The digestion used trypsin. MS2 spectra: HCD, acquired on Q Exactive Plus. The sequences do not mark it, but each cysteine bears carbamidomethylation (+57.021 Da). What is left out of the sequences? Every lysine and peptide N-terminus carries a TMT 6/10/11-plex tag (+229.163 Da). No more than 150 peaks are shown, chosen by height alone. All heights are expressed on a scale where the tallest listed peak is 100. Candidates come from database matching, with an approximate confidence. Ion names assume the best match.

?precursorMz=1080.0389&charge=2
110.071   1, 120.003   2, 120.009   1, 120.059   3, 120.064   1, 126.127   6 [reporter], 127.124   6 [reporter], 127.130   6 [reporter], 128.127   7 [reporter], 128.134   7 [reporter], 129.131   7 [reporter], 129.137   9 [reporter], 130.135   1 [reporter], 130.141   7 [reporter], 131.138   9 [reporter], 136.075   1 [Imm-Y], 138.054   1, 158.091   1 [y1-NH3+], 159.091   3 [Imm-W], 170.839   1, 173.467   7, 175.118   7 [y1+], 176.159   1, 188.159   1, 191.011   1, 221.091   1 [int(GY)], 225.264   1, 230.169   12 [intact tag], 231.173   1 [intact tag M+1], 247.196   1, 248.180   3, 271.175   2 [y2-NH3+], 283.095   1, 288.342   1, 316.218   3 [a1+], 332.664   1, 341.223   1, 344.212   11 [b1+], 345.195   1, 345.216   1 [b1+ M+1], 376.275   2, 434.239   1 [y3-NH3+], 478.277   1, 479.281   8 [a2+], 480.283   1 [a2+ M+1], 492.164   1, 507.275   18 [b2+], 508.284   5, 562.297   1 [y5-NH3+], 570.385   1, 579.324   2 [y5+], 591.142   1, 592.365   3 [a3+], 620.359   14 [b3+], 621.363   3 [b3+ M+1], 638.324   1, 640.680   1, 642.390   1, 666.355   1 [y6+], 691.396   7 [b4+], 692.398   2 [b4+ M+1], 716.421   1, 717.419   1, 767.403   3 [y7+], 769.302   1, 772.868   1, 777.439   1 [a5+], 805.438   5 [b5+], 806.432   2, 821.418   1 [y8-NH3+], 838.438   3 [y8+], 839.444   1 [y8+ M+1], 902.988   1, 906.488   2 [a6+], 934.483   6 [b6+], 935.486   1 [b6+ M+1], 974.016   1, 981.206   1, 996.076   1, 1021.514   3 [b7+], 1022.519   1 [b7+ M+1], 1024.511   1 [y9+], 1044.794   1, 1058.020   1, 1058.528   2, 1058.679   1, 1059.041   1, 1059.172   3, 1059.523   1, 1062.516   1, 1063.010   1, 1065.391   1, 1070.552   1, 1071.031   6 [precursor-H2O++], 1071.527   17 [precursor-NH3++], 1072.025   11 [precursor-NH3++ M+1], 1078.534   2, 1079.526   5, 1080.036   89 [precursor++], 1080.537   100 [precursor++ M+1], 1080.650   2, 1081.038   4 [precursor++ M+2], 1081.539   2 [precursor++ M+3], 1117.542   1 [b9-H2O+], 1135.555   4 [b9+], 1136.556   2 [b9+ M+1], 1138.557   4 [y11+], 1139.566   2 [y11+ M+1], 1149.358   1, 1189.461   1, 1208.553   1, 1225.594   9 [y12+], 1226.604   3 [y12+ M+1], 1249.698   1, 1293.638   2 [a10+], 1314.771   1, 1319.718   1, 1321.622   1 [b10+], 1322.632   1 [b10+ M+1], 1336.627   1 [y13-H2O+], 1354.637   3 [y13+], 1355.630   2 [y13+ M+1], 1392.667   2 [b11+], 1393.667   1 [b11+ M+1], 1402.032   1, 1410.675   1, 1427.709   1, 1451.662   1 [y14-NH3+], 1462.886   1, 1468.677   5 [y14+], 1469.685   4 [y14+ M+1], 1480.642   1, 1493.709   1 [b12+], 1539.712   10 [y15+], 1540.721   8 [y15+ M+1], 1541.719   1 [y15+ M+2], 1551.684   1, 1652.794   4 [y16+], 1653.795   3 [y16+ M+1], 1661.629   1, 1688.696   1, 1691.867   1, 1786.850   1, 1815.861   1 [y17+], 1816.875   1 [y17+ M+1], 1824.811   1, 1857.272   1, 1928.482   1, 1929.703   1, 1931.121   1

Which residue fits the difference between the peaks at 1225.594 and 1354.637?
The match is glutamate (E): gap 129.043, residue mass 129.043.

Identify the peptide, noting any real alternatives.
1) NYIANESGGWATSAGYLR: 99%

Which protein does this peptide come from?
Heterokaryon incompatibility protein HET-C-like protein (CTHT_0006940, G0RYJ7, Chaetomium thermophilum), residues 172 to 189.